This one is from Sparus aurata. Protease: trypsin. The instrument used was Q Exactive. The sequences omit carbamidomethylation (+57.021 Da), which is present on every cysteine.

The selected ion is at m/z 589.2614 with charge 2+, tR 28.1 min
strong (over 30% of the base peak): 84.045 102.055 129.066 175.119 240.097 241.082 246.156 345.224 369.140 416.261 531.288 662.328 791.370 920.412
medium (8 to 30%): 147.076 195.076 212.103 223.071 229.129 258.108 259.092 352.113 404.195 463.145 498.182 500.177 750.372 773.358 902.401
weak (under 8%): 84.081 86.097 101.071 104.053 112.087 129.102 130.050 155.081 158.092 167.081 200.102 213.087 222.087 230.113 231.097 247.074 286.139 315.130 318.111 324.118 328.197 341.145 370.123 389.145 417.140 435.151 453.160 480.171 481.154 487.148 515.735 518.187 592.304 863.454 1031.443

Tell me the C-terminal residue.
Arginine, written R.

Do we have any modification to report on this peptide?
No, none.

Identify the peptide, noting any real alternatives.
EQEEMDAVAR 99%

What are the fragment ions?
| m/z | ion |
|---|---|
| 84.05 | Imm-E-H2O |
| 101.07 | Imm-Q |
| 102.06 | a1 |
| 104.05 | Imm-M |
| 112.09 | Imm-R-NH3 |
| 158.09 | y1-NH3 |
| 175.12 | y1 |
| 229.13 | y2-NH3 |
| 230.11 | a2 |
| 231.10 | int(EE-CO) |
| 240.10 | b2-H2O |
| 241.08 | b2-NH3 |
| 246.16 | y2 |
| 247.07 | int(MD) |
| 258.11 | b2 |
| 259.09 | int(EE) |
| 286.14 | int(DAV) |
| 318.11 | int(MDA) |
| 328.20 | y3-NH3 |
| 345.22 | y3 |
| 369.14 | b3-H2O |
| 370.12 | b3-NH3 |
| 416.26 | y4 |
| 498.18 | b4-H2O |
| 515.74 | y9-H2O²⁺ |
| 518.19 | int(QEEM) |
| 531.29 | y5 |
| 662.33 | y6 |
| 773.36 | y7-H2O |
| 791.37 | y7 |
| 902.40 | y8-H2O |
| 920.41 | y8 |
| 1031.44 | y9-NH3 |

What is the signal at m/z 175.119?
At m/z 175.119: y1, corresponding to the last residue (R), charge 1+.

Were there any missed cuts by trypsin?
Count: 0.

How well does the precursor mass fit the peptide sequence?
Referenced to the computed m/z of 589.2613, the error is +0.1 ppm.

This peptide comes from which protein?
Carboxypeptidase A1 (CPA1, A0A671V097), residues 112 to 121.